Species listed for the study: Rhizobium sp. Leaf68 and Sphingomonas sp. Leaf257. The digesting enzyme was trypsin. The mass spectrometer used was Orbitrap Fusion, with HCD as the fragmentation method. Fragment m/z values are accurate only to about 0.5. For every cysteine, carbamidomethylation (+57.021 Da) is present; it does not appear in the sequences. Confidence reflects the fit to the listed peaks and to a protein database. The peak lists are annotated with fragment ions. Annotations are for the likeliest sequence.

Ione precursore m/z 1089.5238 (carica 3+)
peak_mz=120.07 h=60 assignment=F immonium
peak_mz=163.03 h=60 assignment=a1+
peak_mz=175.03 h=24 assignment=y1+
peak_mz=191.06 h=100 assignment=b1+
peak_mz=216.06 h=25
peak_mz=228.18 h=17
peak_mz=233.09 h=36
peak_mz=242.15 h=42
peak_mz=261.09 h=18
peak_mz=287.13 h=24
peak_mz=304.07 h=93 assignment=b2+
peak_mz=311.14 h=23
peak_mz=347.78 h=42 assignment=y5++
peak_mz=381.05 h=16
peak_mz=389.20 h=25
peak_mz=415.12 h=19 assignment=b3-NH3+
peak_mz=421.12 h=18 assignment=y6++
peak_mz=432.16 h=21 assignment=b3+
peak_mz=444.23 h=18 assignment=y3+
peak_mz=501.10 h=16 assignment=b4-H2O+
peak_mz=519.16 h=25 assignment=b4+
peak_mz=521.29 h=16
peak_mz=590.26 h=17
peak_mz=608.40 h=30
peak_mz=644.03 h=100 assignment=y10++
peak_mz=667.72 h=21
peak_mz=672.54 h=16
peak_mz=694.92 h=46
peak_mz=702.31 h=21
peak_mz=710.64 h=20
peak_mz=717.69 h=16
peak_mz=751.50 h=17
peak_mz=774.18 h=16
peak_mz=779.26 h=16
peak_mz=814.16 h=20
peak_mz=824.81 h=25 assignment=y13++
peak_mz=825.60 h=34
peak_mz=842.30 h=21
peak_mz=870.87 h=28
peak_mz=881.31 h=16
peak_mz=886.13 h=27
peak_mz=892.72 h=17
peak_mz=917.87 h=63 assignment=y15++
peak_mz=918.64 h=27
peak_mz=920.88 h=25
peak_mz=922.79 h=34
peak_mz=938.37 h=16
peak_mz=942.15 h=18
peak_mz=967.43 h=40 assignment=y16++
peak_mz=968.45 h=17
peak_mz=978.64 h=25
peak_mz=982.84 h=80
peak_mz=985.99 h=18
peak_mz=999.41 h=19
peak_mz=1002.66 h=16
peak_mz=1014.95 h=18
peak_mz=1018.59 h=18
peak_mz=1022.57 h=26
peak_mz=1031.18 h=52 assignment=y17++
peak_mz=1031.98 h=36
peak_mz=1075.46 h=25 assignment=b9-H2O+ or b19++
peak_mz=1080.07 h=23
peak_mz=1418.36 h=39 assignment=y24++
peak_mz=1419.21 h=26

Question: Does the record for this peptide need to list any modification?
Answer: Yes. On the peptide: carbamylation on the N-terminus.

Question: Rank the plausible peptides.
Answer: [Carbamyl]-FLQSCANDNIQVANCTTPANYFHLLRR
Estimated confidence: 90%